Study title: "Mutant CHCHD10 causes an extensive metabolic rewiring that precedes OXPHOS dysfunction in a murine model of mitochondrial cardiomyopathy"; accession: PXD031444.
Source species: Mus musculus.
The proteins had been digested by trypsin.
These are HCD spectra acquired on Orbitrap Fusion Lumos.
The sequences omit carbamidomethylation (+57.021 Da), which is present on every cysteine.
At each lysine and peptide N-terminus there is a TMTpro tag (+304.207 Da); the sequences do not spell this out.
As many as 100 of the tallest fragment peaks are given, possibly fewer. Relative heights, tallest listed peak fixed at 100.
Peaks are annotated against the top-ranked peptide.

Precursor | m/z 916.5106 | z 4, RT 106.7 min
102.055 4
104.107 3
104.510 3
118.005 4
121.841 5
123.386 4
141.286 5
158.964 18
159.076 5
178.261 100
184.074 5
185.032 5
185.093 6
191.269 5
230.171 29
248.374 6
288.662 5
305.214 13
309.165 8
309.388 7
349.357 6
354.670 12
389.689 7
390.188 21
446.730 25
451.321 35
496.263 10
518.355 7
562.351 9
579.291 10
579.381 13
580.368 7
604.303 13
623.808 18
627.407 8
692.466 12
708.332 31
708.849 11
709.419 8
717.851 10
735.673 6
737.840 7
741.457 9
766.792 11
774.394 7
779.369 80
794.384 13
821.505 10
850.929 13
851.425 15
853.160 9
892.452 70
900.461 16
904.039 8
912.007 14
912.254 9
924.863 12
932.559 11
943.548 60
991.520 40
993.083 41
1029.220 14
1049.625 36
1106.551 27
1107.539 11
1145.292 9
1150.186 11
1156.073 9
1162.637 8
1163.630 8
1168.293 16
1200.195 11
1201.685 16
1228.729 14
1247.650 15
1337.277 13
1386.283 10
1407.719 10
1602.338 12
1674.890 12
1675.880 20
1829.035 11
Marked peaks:
451.321 → y1 +K
579.381 → y2 +Q
692.466 → y3 +L
821.505 → y4 +E
627.407 → y5(2+) +K
741.457 → y7(2+) +EV
943.548 → y11(2+)
993.083 → y12(2+) +V
1049.625 → y13(2+) +L
766.792 → y15(3+) +SL
1200.195 → y16(2+) +T
1228.729 → y17(2+) +G
853.160 → y18(3+) +T
1386.283 → y20(2+) +VD
579.291 → b3 +GGC
708.332 → b4 +E
779.369 → b5 +A
892.452 → b6 +I
991.520 → b7 +V
1106.551 → b8 +D
562.351 → y2-17
912.007 → precursor-18(4+)
912.254 → precursor-17(4+)
159.076 → int. TG
102.055 → imm E
305.214 → tag ion
Best hit: GGCEAIVDTGTSLLVGPVEEVKELQK with a sodium ion in place of a proton (+21.982 Da) (unlocalised) [90%]
Measured neutral mass: 3662.013 Da